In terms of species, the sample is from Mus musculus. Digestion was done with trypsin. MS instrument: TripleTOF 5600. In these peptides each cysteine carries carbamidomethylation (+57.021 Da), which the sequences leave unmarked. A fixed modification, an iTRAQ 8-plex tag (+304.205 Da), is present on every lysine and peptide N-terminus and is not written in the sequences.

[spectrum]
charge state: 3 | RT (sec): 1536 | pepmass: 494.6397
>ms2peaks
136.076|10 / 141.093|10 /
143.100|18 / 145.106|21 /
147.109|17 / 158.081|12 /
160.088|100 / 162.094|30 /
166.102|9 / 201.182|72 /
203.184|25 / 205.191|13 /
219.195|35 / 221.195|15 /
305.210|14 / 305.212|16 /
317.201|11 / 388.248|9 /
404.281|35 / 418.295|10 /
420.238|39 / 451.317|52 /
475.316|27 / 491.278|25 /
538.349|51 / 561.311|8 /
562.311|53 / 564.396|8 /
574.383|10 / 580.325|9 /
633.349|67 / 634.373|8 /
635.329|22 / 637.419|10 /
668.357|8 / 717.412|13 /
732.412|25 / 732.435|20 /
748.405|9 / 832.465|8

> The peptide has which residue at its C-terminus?
The residue is lysine (K).

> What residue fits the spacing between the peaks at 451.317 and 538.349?
The match is serine (S): gap 87.032, residue mass 87.032.

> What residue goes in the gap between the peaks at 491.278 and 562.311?
The residue mass of alanine (A) is 71.037, which matches the gap of 71.033.

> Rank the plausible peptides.
DAAAVLVSK (99%)

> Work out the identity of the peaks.
| m/z | ion |
|---|---|
| 305.212 | whole tag |
| 420.238 | b1 |
| 451.317 | y1 |
| 491.278 | b2 |
| 538.349 | y2 |
| 562.311 | b3 |
| 633.349 | b4 |
| 637.419 | y3 |
| 732.412 | b5 |